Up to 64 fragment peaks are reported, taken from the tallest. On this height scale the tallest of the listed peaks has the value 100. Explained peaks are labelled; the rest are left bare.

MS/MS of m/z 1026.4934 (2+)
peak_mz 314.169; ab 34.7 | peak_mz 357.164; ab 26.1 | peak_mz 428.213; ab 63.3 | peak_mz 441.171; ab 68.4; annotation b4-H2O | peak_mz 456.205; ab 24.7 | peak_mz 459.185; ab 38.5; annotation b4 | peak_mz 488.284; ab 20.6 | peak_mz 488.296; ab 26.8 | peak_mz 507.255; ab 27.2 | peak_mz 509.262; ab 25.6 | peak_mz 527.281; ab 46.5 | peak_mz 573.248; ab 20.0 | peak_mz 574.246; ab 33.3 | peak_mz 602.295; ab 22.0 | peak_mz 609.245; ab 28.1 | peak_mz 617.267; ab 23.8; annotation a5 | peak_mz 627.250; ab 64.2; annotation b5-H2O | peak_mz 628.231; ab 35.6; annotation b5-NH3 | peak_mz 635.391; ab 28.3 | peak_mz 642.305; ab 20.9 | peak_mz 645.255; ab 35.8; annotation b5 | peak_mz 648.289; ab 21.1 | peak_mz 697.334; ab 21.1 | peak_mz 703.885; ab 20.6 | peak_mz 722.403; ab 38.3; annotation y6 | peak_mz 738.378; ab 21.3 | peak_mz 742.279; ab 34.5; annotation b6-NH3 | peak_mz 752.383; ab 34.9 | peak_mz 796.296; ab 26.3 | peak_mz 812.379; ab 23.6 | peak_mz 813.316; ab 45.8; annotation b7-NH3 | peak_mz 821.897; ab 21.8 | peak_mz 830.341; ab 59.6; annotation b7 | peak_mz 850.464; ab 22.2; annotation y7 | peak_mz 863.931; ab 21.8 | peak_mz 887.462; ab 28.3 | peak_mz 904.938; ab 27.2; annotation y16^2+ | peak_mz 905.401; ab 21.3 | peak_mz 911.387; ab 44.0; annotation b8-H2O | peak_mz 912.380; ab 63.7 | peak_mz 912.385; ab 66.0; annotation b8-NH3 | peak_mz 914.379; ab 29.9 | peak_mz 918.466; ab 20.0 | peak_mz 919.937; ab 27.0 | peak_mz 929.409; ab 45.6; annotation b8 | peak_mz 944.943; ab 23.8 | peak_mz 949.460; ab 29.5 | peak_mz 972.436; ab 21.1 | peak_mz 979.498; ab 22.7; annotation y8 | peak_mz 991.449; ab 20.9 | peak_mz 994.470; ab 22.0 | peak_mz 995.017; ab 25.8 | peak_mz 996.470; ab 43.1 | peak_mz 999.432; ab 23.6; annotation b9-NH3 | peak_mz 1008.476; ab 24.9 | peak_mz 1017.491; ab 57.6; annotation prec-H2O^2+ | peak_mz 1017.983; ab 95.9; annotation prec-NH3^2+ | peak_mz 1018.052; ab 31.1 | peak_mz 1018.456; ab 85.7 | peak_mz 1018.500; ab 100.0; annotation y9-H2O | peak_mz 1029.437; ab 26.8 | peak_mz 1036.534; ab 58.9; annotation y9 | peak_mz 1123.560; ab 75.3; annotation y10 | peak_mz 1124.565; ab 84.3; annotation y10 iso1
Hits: {"ENNTWNAVSGEQSFELVK": "99%"}
Mods: none
Elemental formula: C89H134N24O32
Precursor mass error: +6.2 ppm
Intensity explained: 49%
Neutral mass: 2050.972 Da

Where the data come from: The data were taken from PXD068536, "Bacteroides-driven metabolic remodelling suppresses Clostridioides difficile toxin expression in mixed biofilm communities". Biological source: Phocaeicola dorei CL02T00C15. The study asks how Bacteroides species change Clostridioides difficile toxin expression in mixed biofilms. Proteomics compares Phocaeicola (Bacteroides) dorei biofilms grown alone with biofilms co-cultured with C. difficile, three biological replicates each. The sample: strain: CL02T00C15; medium: SAB+ broth. Digested with trypsin. Source instrument: timsTOF Pro.